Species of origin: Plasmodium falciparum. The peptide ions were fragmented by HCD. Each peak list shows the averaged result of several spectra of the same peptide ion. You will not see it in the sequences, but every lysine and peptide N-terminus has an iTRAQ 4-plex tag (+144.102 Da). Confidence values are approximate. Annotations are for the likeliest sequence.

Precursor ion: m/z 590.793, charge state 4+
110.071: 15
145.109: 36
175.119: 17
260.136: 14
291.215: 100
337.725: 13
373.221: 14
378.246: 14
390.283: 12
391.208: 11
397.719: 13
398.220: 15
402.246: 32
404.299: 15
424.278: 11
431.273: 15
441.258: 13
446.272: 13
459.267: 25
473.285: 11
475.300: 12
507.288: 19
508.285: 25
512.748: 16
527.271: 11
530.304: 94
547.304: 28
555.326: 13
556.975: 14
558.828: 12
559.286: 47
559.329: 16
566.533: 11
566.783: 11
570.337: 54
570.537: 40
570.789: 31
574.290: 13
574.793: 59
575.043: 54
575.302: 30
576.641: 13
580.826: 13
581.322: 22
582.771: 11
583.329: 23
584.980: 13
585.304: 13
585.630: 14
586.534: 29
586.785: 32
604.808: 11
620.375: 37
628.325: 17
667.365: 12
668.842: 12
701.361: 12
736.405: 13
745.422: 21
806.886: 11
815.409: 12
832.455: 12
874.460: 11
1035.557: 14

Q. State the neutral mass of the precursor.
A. The calculation (m/z − 1.00728) × 4 returns 2359.143 Da.

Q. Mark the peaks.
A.
m/z 110.071: imm. H
m/z 145.109: tag ion
m/z 175.119: y1+
m/z 337.725: y4++
m/z 391.208: b6++
m/z 402.246: y5++
m/z 431.273: a3+
m/z 441.258: b3-H2O+
m/z 459.267: b3+
m/z 512.748: b8++
m/z 530.304: b4+
m/z 574.793: precursor-CH4SO++++
m/z 575.043: precursor-CH4SO++++ isotope
m/z 575.302: precursor-CH4SO++++ 2nd isotope
m/z 586.534: precursor-NH3++++
m/z 586.785: precursor-NH3++++ isotope
m/z 604.808: y8++
m/z 667.365: b5+
m/z 668.842: y9++

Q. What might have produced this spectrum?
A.
1. NSLAHNNEQEM(+15.99)EELNKR [99%]

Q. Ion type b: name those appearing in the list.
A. b3, b4, b5, b6 and b8.